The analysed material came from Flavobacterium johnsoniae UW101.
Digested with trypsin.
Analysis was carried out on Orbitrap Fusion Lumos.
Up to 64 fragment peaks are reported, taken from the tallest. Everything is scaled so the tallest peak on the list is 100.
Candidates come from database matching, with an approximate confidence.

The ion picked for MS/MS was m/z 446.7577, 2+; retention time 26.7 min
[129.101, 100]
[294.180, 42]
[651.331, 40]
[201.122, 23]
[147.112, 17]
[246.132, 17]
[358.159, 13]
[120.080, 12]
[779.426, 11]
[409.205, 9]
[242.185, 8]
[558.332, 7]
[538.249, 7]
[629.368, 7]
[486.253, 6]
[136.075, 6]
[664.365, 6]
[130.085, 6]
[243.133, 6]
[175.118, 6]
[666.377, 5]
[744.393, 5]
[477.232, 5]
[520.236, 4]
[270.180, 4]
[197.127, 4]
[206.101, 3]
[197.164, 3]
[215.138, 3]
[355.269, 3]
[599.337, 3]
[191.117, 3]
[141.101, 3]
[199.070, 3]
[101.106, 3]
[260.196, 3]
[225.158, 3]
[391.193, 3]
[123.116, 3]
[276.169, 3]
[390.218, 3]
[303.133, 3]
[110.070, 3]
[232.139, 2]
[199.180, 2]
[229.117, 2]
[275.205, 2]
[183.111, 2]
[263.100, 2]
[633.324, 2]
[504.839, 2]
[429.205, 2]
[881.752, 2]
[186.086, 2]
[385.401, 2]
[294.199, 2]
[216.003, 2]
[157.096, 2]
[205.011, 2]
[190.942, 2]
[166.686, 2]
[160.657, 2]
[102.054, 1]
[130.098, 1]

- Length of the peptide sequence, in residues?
  7 residues in total.

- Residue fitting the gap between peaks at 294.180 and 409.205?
  Subtraction gives 115.025, which matches the residue mass of aspartate (D) (115.027).

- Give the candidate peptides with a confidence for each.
  LKLEDFK
Reliability: 99%
Other possibilities: none

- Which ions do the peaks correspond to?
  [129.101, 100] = y1-18
[294.180, 42] = y2
[651.331, 40] = y5
[201.122, 23] = none
[147.112, 17] = y1
[246.132, 17] = none
[358.159, 13] = internal LED
[120.080, 12] = immonium F
[779.426, 11] = y6
[409.205, 9] = y3
[242.185, 8] = b2
[558.332, 7] = none
[538.249, 7] = y4
[629.368, 7] = none
[486.253, 6] = internal KLED
[136.075, 6] = none
[664.365, 6] = none
[130.085, 6] = y1-17
[243.133, 6] = none
[175.118, 6] = none
[666.377, 5] = none
[744.393, 5] = none
[477.232, 5] = none
[520.236, 4] = y4-18
[270.180, 4] = none
[197.127, 4] = none
[206.101, 3] = none
[197.164, 3] = none
[215.138, 3] = none
[355.269, 3] = b3
[599.337, 3] = b5
[191.117, 3] = none
[141.101, 3] = none
[199.070, 3] = none
[101.106, 3] = immonium K
[260.196, 3] = none
[225.158, 3] = b2-17
[391.193, 3] = y3-18
[123.116, 3] = none
[276.169, 3] = y2-18
[390.218, 3] = y6^2
[303.133, 3] = none
[110.070, 3] = none
[232.139, 2] = none
[199.180, 2] = none
[229.117, 2] = none
[275.205, 2] = none
[183.111, 2] = none
[263.100, 2] = none
[633.324, 2] = y5-18
[504.839, 2] = none
[429.205, 2] = none
[881.752, 2] = none
[186.086, 2] = none
[385.401, 2] = none
[294.199, 2] = none
[216.003, 2] = none
[157.096, 2] = none
[205.011, 2] = none
[190.942, 2] = none
[166.686, 2] = none
[160.657, 2] = none
[102.054, 1] = immonium E
[130.098, 1] = none

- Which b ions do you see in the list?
  b2, b3 and b5.

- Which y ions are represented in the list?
  y1, y2, y3, y4, y5 and y6.

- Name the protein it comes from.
  ABC transporter related (Fjoh_4996, A5F9X7), residues 140 to 146 (other genes whose proteins hold it: 1).

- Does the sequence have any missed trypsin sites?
  Uncut after K2; total 1.